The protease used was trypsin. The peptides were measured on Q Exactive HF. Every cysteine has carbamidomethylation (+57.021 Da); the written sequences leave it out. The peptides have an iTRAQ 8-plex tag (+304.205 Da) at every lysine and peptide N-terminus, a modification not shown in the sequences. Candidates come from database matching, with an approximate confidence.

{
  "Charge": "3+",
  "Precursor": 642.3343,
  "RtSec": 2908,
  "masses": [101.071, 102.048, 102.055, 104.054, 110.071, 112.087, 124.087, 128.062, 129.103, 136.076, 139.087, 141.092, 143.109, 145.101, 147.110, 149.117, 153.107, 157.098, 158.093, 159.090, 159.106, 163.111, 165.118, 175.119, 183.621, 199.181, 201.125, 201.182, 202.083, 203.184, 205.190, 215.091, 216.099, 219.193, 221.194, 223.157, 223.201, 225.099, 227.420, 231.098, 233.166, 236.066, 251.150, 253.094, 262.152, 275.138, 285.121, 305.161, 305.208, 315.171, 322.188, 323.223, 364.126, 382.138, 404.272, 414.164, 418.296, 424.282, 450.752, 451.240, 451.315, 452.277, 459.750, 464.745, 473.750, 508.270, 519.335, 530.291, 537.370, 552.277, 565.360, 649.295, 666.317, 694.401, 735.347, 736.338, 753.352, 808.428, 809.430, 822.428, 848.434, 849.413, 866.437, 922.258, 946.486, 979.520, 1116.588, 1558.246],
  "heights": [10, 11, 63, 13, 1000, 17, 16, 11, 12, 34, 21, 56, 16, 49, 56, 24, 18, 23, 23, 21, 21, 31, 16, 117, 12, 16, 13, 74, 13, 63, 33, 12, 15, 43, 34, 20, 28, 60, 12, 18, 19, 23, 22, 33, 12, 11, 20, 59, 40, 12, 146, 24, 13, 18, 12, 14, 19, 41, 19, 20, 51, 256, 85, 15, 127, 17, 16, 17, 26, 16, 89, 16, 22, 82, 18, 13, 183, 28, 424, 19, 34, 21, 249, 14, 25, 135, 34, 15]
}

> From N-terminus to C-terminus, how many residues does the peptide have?
13 residues.

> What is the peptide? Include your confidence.
FIEDHLLSNTEFR, 99%

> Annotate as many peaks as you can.
175.12 -> y1, 322.19 -> y2, 552.28 -> y4, 666.32 -> y5, 753.35 -> y6, 866.44 -> y7, 979.52 -> y8, 1116.59 -> y9, 452.28 -> b1, 565.36 -> b2, 694.40 -> b3, 809.43 -> b4, 946.49 -> b5, 473.75 -> b5(2+), 530.29 -> b6(2+), 158.09 -> y1-NH3, 305.16 -> y2-NH3, 649.30 -> y5-NH3, 735.35 -> y6-H2O, 848.43 -> y7-H2O, 849.41 -> y7-NH3, 464.75 -> b5-H2O(2+), 424.28 -> a1, 537.37 -> a2, 202.08 -> int. SN, 216.10 -> int. NT, 223.16 -> int. HL-CO, 225.10 -> int. DH-CO, 231.10 -> int. TE, 251.15 -> int. HL, 253.09 -> int. DH, 364.13 -> int. EDH-H2O, 382.14 -> int. EDH, 102.06 -> immonium E, 110.07 -> immonium H, 112.09 -> immonium R-NH3

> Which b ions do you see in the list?
b1, b2, b3, b4, b5 and b6.

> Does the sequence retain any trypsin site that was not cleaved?
There are none.